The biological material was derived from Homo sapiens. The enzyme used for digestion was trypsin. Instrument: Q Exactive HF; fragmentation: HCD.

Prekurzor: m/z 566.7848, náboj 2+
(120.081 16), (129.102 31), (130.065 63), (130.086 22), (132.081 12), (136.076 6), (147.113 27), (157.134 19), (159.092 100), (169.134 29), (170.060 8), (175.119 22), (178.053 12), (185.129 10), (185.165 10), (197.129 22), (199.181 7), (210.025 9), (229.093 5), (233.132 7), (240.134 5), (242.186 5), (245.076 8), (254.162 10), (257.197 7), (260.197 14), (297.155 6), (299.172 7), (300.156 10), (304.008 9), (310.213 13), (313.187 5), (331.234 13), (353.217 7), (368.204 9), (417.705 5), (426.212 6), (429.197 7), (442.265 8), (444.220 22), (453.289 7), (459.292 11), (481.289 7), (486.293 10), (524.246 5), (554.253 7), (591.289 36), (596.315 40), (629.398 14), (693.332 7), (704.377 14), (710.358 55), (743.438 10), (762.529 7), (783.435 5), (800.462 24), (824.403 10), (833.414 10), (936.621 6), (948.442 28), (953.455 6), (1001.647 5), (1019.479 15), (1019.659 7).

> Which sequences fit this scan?
LADELFGPDR
Probability: 0.99
Other contenders: -

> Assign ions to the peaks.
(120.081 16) imm F, (129.102 31) none, (130.065 63) none, (130.086 22) none, (132.081 12) none, (136.076 6) none, (147.113 27) none, (157.134 19) a2, (159.092 100) none, (169.134 29) none, (170.060 8) none, (175.119 22) y1, (178.053 12) none, (185.129 10) b2, (185.165 10) none, (197.129 22) none, (199.181 7) none, (210.025 9) none, (229.093 5) none, (233.132 7) none, (240.134 5) none, (242.186 5) none, (245.076 8) none, (254.162 10) none, (257.197 7) none, (260.197 14) none, (297.155 6) none, (299.172 7) none, (300.156 10) b3, (304.008 9) none, (310.213 13) none, (313.187 5) none, (331.234 13) none, (353.217 7) none, (368.204 9) none, (417.705 5) none, (426.212 6) y4-H2O, (429.197 7) b4, (442.265 8) none, (444.220 22) y4, (453.289 7) none, (459.292 11) none, (481.289 7) none, (486.293 10) none, (524.246 5) none, (554.253 7) none, (591.289 36) y5, (596.315 40) none, (629.398 14) none, (693.332 7) none, (704.377 14) y6, (710.358 55) none, (743.438 10) none, (762.529 7) none, (783.435 5) none, (800.462 24) none, (824.403 10) none, (833.414 10) y7, (936.621 6) none, (948.442 28) y8, (953.455 6) none, (1001.647 5) none, (1019.479 15) y9, (1019.659 7) none.

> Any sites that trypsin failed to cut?
No missed sites.